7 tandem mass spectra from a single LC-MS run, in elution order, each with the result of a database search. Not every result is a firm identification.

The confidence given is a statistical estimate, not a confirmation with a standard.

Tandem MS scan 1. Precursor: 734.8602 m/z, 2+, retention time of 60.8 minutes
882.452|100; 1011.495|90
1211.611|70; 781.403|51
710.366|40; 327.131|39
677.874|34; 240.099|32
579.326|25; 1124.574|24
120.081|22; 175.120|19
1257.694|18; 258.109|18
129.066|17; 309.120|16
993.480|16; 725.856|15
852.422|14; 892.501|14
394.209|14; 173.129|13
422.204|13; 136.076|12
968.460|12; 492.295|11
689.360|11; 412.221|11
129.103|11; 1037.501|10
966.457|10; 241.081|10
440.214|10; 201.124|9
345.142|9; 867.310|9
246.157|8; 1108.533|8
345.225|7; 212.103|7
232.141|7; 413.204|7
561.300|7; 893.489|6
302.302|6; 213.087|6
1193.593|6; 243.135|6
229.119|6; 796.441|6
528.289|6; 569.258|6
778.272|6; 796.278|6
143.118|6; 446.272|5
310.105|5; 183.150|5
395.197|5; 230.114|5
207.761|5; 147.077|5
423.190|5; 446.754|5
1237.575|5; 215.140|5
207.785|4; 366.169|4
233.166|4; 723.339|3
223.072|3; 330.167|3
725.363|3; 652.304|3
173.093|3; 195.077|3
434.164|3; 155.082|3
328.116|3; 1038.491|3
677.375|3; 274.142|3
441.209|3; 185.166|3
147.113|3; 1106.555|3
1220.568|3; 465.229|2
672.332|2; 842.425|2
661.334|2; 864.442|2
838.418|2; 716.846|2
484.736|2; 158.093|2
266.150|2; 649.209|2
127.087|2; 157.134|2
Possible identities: {"Q(+0.98)QSLETAMSFVAR": "strong, 90%", "QQ(+0.98)SLETAMSFVAR": "very weak, 10%"}
The peaks do not settle the modification site.
Interpreted peaks, assuming the first: imm. F (120.08) | int. TA-H2O (155.08) | y(1)-NH3 (158.09) | int. TA (173.09) | int. SL-CO (173.13) | y(1) (175.12) | int. SL (201.12) | int. LE-CO (215.14) | a(2) (230.11) | b(2)-H2O (240.10) | b(2)-NH3 (241.08) | int. LE (243.14) | y(2) (246.16) | b(2) (258.11) | b(3)-H2O (327.13) | b(3)-NH3 (328.12) | int. SLE (330.17) | b(3) (345.14) | y(3) (345.23) | b(4)-H2O (440.21) | y(4) (492.30) | b(5)-H2O (569.26) | y(5) (579.33) | y(12)-H2O^2 (661.33) | y(6) (710.37) | precursor-H2O^2 (725.86) | y(7) (781.40) | y(8)-H2O (864.44) | y(8) (882.45) | y(9)-H2O (993.48) | y(9) (1011.50) | y(10) (1124.57) | y(11)-H2O (1193.59) | y(11) (1211.61)

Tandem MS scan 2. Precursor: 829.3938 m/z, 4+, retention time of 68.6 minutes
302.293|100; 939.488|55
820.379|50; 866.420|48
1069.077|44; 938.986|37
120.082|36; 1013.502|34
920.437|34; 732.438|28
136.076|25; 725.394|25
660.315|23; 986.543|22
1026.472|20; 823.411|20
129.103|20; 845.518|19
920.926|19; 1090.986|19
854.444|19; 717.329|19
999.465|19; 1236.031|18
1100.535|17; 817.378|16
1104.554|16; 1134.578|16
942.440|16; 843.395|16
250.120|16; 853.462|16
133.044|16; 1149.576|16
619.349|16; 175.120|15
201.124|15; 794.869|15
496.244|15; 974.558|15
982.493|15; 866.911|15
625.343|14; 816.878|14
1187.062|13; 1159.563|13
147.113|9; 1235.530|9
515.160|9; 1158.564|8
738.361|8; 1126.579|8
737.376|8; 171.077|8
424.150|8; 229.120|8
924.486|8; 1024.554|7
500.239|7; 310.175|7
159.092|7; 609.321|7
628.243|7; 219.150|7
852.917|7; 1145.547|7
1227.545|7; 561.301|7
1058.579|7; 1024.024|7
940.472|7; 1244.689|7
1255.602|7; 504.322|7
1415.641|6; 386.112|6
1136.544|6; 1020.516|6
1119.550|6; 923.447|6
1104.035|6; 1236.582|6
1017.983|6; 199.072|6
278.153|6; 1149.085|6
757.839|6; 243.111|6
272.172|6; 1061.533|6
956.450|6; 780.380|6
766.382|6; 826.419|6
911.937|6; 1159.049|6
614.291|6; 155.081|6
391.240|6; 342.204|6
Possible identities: {"GYRGPEGPQGPP(+15.99)GHQGPPGPDEC(+57.02)EILDIIMK": "moderate, 70%"}
Interpreted peaks: y(1)-H2O (129.10) | imm. C(cam) (133.04) | imm. Y (136.08) | y(1) (147.11) | y(2) (278.15) | y(5)^2 (310.18) | int. ILD (342.20) | y(3) (391.24) | b(10)^2 (500.24) | y(4) (504.32) | y(5) (619.35) | b(6) (660.32) | b(7) (717.33) | y(6) (732.44) | y(12)^2 (738.36) | b(15)-NH3^2 (757.84) | b(16)^2 (794.87) | b(17)^2 (843.40) | y(7) (845.52) | b(19)^2 (920.44) | b(9) (942.44) | y(17)^2 (956.45) | y(8) (974.56) | b(10) (999.47) | b(21)^2 (1026.47) | b(22)^2 (1090.99) | y(9) (1134.58) | y(21)^2 (1158.56) | y(22)^2 (1187.06) | b(24)^2 (1235.53) | b(24)^2 iso1 (1236.03)

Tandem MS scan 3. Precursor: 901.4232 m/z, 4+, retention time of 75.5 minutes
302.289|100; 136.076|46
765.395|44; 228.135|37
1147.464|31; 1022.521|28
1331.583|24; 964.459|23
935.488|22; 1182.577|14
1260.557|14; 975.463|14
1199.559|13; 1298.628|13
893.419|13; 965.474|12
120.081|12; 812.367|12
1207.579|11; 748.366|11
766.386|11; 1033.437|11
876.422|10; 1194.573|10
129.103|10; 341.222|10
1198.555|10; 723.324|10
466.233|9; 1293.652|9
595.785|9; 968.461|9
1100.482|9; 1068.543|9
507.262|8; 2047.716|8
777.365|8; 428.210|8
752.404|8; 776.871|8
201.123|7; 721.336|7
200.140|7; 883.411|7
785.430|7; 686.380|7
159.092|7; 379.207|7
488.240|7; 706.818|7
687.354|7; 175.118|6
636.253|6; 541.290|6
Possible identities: {"EVTKEVVTSEDGSDC(+57.02)PEAM(+15.99)DLGTLSGIGTLDGFR at M+1": "weak, 40%", "EVTKEVVTSEDGSDC(+57.02)P(+15.99)EAMDLGTLSGIGTLDGFR at M+1": "very weak, 20%"}
The peaks do not settle the modification site.
Interpreted peaks, assuming the first: imm. F (120.08) | y(1) (175.12) | a(2) (201.12) | int. GIG (228.14) | y(3) (379.21) | b(6) (686.38) | y(7)-NH3 (748.37) | y(15)-H2O^2 (752.40) | y(7) (765.40) | b(7) (785.43) | y(9) (935.49) | y(10) (1022.52) | b(11)-H2O (1199.56)

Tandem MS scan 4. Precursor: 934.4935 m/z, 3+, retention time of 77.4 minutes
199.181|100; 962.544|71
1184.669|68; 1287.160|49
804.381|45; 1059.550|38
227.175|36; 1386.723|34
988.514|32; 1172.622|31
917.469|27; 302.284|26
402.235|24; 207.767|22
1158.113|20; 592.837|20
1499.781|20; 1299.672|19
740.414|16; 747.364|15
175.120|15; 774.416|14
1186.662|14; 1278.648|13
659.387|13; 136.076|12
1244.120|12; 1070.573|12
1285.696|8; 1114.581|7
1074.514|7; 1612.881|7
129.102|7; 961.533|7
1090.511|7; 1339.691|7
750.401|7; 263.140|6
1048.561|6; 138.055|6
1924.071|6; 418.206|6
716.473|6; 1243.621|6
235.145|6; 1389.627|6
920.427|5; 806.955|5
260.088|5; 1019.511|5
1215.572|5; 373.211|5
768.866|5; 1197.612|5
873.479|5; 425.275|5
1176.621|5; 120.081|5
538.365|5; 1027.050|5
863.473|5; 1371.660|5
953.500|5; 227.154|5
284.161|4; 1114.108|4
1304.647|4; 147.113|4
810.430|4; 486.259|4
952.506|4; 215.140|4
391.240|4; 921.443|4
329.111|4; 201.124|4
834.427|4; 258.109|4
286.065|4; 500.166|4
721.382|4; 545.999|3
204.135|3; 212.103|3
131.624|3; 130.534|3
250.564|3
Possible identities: {"LISGDSSSEPTLLLSDPTLVDKIQDR at M+2": "very strong, 99%"}
Interpreted peaks: y(1) (175.12) | a(2) (199.18) | int. IS (201.12) | int. TL (215.14) | b(2) (227.18) | int. SGD (260.09) | y(3) (418.21) | int. PTLL (425.28) | b(5) (486.26) | int. PTLLL (538.37) | y(10)^2 (592.84) | y(5) (659.39) | b(8) (747.36) | y(13)^2 (750.40) | y(6) (774.42) | y(14)^2 (806.96) | y(7) (873.48) | y(17)^2 (962.54) | y(18)^2 (1027.05) | y(19)^2 (1070.57) | b(11) (1074.51) | y(20)^2 (1114.11) | y(10) (1184.67) | y(23)^2 (1243.62) | y(23)^2 iso1 (1244.12) | y(24)-NH3^2 (1278.65) | y(24)^2 (1287.16) | y(11) (1299.67) | b(25)-NH3^2 (1304.65) | y(12) (1386.72) | y(13) (1499.78) | y(14) (1612.88) | y(17) (1924.07)

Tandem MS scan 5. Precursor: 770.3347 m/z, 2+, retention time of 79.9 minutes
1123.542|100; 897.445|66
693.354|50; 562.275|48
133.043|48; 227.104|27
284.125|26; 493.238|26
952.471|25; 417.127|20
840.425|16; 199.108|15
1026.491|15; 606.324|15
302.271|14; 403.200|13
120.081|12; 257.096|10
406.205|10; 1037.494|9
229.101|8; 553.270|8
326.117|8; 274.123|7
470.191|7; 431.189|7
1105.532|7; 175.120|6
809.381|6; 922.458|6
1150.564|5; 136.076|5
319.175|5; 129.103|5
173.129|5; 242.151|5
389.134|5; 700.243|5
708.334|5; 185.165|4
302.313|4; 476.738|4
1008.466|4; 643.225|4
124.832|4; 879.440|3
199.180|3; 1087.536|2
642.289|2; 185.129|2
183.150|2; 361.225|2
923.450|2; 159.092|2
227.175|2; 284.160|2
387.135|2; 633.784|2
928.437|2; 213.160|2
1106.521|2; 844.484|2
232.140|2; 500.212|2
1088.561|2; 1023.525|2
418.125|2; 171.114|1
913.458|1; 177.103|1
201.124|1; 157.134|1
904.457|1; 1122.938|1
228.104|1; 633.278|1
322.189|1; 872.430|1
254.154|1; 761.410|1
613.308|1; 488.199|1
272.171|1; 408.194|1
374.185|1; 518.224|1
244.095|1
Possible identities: {"C(+39.99)LC(+57.02)PEGFSLSSSGR": "moderate, 75%"}
Interpreted peaks: imm. F (120.08) | imm. C(cam) (133.04) | int. SL-CO (173.13) | y(1) (175.12) | int. PE-CO (199.11) | int. SL (201.12) | int. PE (227.10) | a(2) (229.10) | y(2) (232.14) | b(2) (257.10) | int. LC(+57.02) (274.12) | int. PEG (284.13) | y(3) (319.18) | int. C(+57.02)PE (387.14) | a(3) (389.13) | y(4) (406.21) | b(3) (417.13) | y(5) (493.24) | int. PEGFS (518.22) | y(11)-H2O^2 (553.27) | y(11)^2 (562.28) | y(6) (606.32) | y(12)-H2O^2 (633.28) | y(12)-H2O^2 iso1 (633.78) | y(12)^2 (642.29) | b(5) (643.23) | y(7) (693.35) | b(6) (700.24) | y(8) (840.43) | y(9)-H2O (879.44) | y(9) (897.45) | y(10) (1026.49) | y(11)-H2O (1105.53) | y(11)-NH3 (1106.52) | y(11) (1123.54)

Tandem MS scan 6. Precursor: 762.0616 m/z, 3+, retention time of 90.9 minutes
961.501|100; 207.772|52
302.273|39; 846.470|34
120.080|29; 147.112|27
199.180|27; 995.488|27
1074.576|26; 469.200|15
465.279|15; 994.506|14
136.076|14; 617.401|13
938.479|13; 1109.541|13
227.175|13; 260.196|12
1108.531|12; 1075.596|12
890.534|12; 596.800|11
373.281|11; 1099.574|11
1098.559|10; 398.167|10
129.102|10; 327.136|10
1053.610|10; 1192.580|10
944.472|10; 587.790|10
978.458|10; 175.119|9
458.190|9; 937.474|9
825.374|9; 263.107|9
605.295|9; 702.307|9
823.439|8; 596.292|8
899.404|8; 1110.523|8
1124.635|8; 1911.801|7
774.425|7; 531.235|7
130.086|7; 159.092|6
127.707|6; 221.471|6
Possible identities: {"IITHPNFN(+0.98)GNTLDNDIMLIK": "strong, 90%", "IITHPNFNGN(+0.98)TLDNDIMLIK": "very weak, 5%"}
The peaks do not settle the modification site.
Interpreted peaks, assuming the first: imm. F (120.08) | y(1)-H2O (129.10) | y(1)-NH3 (130.09) | y(1) (147.11) | a(2) (199.18) | b(2) (227.18) | y(2) (260.20) | y(3) (373.28) | int. LDND (458.19) | b(4) (465.28) | b(11)-H2O^2 (596.80) | y(5) (617.40) | b(7) (823.44) | b(15)-H2O^2 (825.37) | y(7) (846.47) | b(8) (938.48) | y(8)-NH3 (944.47) | y(8) (961.50) | b(9)-NH3 (978.46) | b(9) (995.49) | y(9) (1074.58) | b(10) (1109.54) | b(11)-H2O (1192.58)

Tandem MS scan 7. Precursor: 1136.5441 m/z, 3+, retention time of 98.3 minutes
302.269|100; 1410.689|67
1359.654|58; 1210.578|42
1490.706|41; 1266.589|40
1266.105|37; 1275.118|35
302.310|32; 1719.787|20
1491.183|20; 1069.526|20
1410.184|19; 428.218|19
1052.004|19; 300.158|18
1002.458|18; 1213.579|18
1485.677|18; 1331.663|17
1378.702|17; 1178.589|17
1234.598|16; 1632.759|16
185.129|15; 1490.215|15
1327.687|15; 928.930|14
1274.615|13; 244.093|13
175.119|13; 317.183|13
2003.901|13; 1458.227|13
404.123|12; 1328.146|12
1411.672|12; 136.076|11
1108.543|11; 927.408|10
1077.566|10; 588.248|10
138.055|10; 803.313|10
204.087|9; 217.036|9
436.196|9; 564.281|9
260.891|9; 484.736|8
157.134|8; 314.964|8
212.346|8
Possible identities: {"LADQC(+57.02)TGLQGFLVFHSFGGGTGSGFTSLLM(+15.99)ER at M+1": "moderate, 75%", "LADQC(+57.02)TGLQ(+0.98)GFLVFHSFGGGTGSGFTSLLM(+15.99)ER": "very weak, 10%"}
Deamidation and a 13C precursor both add about 1 Da.
Interpreted peaks, assuming the first: a(2) (157.13) | y(1) (175.12) | b(2) (185.13) | int. DQ (244.09) | b(3) (300.16) | int. DQC(+57.02) (404.12) | b(4) (428.22) | y(4) (564.28) | b(5) (588.25) | y(18)^2 (928.93) | y(19)^2 (1002.46) | y(20)^2 (1052.00) | y(9) (1069.53) | y(21)^2 (1108.54) | y(23)-CH4SO^2 (1178.59) | y(23)^2 (1210.58) | y(11) (1213.58) | y(24)-NH3^2 (1266.11) | y(24)^2 (1274.62) | y(24)^2 iso1 (1275.12) | y(26)^2 (1359.65) | y(27)^2 (1410.18) | y(14)-H2O (1410.69) | y(14)-NH3 (1411.67) | y(15) (1485.68) | y(28)^2 (1490.22) | y(28)^2 iso1 (1490.71) | y(16) (1632.76) | y(17) (1719.79) | y(19) (2003.90)

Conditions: This sample is of Homo sapiens origin. Conditions of this sample: material: sural nerve. Proteolysis: trypsin. Instrument: Q Exactive HF (fragmentation by HCD).